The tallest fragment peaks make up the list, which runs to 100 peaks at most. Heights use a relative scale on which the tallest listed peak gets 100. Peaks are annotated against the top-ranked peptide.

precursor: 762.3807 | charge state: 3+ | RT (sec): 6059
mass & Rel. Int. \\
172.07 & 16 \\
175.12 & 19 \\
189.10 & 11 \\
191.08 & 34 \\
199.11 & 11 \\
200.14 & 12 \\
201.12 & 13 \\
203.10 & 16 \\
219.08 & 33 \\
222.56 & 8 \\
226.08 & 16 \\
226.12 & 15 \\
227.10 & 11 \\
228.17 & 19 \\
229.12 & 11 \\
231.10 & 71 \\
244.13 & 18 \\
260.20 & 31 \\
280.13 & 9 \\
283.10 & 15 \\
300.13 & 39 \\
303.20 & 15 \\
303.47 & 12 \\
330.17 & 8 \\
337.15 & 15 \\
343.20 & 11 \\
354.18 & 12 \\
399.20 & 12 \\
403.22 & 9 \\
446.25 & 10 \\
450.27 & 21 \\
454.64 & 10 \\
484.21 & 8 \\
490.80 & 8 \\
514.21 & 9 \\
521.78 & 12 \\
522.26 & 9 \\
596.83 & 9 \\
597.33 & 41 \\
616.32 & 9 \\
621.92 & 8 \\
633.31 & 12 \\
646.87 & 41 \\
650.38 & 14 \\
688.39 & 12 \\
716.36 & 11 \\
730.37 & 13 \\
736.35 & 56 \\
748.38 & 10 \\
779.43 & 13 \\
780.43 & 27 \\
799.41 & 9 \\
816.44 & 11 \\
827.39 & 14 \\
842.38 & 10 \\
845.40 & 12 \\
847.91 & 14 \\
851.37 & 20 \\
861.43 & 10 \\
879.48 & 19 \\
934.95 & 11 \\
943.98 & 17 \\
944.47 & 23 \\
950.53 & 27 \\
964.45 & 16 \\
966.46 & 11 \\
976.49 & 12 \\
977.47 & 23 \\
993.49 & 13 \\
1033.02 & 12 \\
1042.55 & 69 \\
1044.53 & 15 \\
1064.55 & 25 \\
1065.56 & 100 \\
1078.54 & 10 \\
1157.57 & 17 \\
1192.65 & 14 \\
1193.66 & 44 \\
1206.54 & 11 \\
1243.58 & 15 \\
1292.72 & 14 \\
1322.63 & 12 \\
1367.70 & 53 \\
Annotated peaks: y2 260.20, y4 446.25, y6 688.39, y7 816.44, y9 1042.55, y9++ 521.78, y10 1157.57, y12 1367.70, y16++ 943.98, y17++ 993.49, b2 172.07, b3 300.13, b4 399.20, b11 1243.58, y7-NH3 799.41, y16-H2O++ 934.95, b3-NH3 283.10, b12-H2O 1322.63
First choice: GNQVEFDKPIDPEQEIADLK
Posterior probability: 99%
PTMs: none | Elemental formula: C100H157N25O36 | Mass error: -0.9 ppm | Bonds covered: 10 of 19 | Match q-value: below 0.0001 | Protein match: Phage protein (BATR1942_03660, A0ABN3ZBW3) | Residues: 48-67 | Protein's organism: Bacillus atrophaeus | Neutral mass: 2284.120 Da

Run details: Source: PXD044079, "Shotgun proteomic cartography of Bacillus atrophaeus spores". The sample was taken from Bacillus atrophaeus ATCC 9372. Sample details: strain: ATCC 9372; material: spores; extract: SDS-PAGE single band, trypsin digest. The protease used was trypsin. Source instrument: Q Exactive HF.